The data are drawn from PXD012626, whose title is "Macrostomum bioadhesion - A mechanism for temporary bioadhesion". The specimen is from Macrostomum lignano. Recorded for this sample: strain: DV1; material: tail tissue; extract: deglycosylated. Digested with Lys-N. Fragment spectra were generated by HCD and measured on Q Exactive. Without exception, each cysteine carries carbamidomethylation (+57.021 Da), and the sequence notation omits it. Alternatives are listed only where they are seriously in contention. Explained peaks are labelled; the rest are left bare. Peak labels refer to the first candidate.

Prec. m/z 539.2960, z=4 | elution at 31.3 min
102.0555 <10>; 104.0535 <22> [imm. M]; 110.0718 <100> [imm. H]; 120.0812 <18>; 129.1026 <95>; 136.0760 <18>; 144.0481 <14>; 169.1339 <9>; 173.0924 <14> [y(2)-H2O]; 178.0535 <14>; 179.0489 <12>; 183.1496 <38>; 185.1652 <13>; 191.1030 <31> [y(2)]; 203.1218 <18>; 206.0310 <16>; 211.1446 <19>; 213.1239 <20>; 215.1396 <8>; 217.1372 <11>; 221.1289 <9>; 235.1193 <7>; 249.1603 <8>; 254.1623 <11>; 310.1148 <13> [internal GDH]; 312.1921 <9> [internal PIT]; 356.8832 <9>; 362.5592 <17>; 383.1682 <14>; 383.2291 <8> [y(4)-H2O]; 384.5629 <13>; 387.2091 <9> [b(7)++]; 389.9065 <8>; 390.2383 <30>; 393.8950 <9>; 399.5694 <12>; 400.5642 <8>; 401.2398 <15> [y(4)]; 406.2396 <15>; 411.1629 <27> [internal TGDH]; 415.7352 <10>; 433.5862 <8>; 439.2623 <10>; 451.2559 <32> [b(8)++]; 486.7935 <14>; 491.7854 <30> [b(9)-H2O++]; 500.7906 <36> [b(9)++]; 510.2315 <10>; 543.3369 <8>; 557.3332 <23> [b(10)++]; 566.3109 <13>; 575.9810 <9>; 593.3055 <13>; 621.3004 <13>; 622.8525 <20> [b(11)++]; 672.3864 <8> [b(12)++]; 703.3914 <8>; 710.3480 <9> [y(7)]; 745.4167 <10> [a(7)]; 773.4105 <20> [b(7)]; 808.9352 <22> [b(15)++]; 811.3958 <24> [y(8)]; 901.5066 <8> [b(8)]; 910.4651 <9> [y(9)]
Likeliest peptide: KCRSAGIKVIMVTGDHPITA
P(correct): 0.99
Other possibilities: nothing close
Elemental formula: C92H160N28O27S2; Calculated mass: 2153.1449 Da; Precursor mass error: +4.6 ppm; Intensity explained: 45%; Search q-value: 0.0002; Order not shown by the fragments: K1-I7, G14-D15, P17-I18, T19-A20